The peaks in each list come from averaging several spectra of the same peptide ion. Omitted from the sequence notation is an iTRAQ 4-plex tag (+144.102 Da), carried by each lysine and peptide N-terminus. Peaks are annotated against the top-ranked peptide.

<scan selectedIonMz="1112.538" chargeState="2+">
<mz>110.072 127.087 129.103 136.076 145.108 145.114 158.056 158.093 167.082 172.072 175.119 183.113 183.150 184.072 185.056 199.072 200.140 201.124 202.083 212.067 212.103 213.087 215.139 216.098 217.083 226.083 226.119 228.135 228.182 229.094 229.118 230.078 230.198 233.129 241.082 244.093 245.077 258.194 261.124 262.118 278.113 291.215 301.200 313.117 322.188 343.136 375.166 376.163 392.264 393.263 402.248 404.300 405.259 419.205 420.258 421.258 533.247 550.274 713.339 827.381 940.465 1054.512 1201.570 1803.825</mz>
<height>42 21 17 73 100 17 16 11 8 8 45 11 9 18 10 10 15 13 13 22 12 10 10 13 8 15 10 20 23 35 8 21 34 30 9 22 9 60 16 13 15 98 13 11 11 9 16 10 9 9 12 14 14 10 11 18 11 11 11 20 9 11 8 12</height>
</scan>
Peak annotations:
  175.119 y1 +R
  322.188 y2 +F
  550.274 y4 +NN
  713.339 y5 +Y
  827.381 y6 +N
  940.465 y7 +I
  1054.512 y8 +N
  1201.570 y9 +F
  1803.825 y14
  258.194 b1 +L
  421.258 b2 +Y
  158.093 y1-NH3
  419.205 y3-NH3
  533.247 y4-NH3
  230.198 a1
  393.263 a2
  343.136 internal NNN
  375.166 internal PYN
  376.163 internal NNF
  136.076 Y immonium
  145.108 whole tag
Possible peptides:
1) LYPYNNNFNINYNNFR (99%)
Matched intensity: 41%
Cleavages seen: 10 of 15

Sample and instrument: Taxon: Plasmodium falciparum. MS/MS fragmentation: HCD.